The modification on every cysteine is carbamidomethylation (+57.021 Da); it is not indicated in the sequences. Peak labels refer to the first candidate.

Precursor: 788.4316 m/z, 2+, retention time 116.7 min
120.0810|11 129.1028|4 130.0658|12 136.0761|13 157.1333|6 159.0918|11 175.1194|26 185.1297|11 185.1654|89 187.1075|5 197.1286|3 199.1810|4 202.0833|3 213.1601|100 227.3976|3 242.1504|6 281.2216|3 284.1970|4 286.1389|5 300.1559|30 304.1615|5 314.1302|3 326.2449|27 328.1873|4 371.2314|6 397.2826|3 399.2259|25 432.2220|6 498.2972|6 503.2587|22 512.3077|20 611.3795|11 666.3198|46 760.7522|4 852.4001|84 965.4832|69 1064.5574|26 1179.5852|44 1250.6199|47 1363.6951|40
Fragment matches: 175.1194 is y1 +R, 304.1615 is y2 +E, 432.2220 is y3 +Q, 503.2587 is y4 +A, 666.3198 is y5 +Y, 852.4001 is y6 +W, 965.4832 is y7 +L, 1064.5574 is y8 +V, 1179.5852 is y9 +D, 1250.6199 is y10 +A, 1363.6951 is y11 +L, 213.1601 is b2 +LV, 326.2449 is b3 +L, 397.2826 is b4 +A, 512.3077 is b5 +D, 611.3795 is b6 +V, 185.1654 is a2, 157.1333 is internal-LA-CO, 185.1297 is internal-LA, 284.1970 is internal-VLA, 286.1389 is internal-ADV, 300.1559 is internal-LAD, 328.1873 is internal-DVL, 399.2259 is internal-VLAD, 136.0761 is imm(Y), 159.0918 is imm(W)
Matches:
* LVLADVLWYAQER	confident, 99%
Modified residues: none
Molecular formula: C74H114N18O20
Monoisotopic mass: 1574.8457 Da
Mass error: +1.9 ppm
Backbone bonds with an ion: 11 of 12
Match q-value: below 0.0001
Taxon: Paracoccus denitrificans

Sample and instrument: Taxon: Paracoccus denitrificans PD1222. Conditions of this sample: strain: PD1222; material: cells; time: mid-exponential phase; extract: SDS lysate, tryptic peptides (SP3). The digest was prepared with trypsin. Instrument used: Q Exactive.